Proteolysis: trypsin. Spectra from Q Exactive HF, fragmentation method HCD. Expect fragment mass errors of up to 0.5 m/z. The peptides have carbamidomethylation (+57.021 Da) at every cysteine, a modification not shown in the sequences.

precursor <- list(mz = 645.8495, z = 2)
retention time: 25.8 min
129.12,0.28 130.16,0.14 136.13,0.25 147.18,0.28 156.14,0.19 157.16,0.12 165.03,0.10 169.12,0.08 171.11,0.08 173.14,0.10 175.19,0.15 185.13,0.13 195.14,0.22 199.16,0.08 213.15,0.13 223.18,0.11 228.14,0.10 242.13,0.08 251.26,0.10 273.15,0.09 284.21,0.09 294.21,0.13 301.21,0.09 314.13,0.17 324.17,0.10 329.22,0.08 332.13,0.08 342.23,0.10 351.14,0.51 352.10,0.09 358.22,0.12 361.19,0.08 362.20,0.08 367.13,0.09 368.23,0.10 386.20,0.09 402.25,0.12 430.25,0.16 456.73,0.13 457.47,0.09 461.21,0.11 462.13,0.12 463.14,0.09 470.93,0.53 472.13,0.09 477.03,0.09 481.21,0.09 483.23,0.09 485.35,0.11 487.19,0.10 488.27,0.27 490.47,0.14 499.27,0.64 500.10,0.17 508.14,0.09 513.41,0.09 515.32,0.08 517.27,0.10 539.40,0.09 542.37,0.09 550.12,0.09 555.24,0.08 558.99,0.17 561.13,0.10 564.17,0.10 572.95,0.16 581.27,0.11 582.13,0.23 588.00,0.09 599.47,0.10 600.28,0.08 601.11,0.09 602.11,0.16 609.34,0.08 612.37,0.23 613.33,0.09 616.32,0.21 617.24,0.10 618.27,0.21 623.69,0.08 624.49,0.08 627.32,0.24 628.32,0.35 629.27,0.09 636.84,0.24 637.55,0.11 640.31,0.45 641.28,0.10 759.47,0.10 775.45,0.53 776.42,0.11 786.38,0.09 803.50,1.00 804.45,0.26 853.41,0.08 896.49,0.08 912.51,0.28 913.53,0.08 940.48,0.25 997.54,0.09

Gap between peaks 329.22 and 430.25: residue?
A difference of 101.03 is observed; it matches threonine (T), residue mass 101.05.

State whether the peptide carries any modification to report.
No modification to report.

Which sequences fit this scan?
RATTPLYHGFK
Est. probability: 99%

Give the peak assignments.
mz,ion
129.12,a1 or y1-H2O
136.13,imm. Y
147.18,y1
228.14,b2
294.21,y2
301.21,a3
329.22,b3
351.14,y3
352.10,y3 M+1
402.25,a4 or b7(2+)
430.25,b4
470.93,b8(2+)
488.27,y4
499.27,b9(2+)
636.84,precursor-H2O(2+)
640.31,b6
641.28,b6 M+1
786.38,b7-NH3
803.50,b7
804.45,b7 M+1
940.48,b8
997.54,b9